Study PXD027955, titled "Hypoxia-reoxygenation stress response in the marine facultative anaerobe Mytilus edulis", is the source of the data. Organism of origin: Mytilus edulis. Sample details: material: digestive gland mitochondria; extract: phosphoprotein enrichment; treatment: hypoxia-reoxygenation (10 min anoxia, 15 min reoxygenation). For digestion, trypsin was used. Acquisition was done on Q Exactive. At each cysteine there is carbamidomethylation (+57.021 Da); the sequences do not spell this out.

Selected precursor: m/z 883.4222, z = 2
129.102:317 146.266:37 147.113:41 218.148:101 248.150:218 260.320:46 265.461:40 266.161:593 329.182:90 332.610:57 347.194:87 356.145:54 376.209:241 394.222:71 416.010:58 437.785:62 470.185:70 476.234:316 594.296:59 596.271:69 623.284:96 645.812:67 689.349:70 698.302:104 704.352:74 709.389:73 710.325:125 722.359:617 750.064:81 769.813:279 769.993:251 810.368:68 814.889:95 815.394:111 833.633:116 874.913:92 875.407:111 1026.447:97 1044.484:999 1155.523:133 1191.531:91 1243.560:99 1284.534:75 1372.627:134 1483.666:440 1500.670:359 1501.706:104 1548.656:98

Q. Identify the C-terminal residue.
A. Lysine, written K.

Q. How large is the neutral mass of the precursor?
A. 1764.830 Da [(m/z − 1.00728) × 2].

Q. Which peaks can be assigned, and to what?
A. y1 +K = 147.113, y2 +A = 218.148, y3 +E = 347.194, y4 +E = 476.234, y6 +NV = 689.349, y9 +PEE = 1044.484, y11 +AQ = 1243.560, y12 +E = 1372.627, y13 +Q = 1500.670, y14 2+ +K = 814.889, b2 +HK = 266.161, b3 +Q = 394.222, b5 +EA = 594.296, b6 +Q = 722.359, b10 = 1191.531, b10 2+ = 596.271, b11 2+ +V = 645.812, b12 2+ +E = 710.325, b14 2+ +EA = 810.368, y1-H2O = 129.102, y3-H2O = 329.182, y10-NH3 = 1155.523, y13-NH3 = 1483.666, b2-H2O = 248.150, b3-H2O = 376.209, b6-H2O = 704.352, parent-NH3 2+ = 874.913, int PEE = 356.145, int PEEN = 470.185, int PEENVE = 698.302, y14 2+ isotope = 815.394, parent-NH3 2+ isotope = 875.407

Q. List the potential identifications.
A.
- HKQEAQPEENVEEAK (99%)

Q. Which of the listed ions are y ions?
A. y1, y2, y3, y4, y6, y9, y11, y12, y13 and y14.

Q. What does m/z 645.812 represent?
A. What appears at m/z 645.812 is b11 2+, namely the first 11 residues (HKQEAQPEENV), charge 2+.

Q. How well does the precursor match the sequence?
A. The deviation from the calculated m/z of 883.4212 is +1.1 ppm.

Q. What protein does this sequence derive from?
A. Glucosidase II subunit alpha (MEDL_10364, A0A8S3QER1), residues 156 to 170.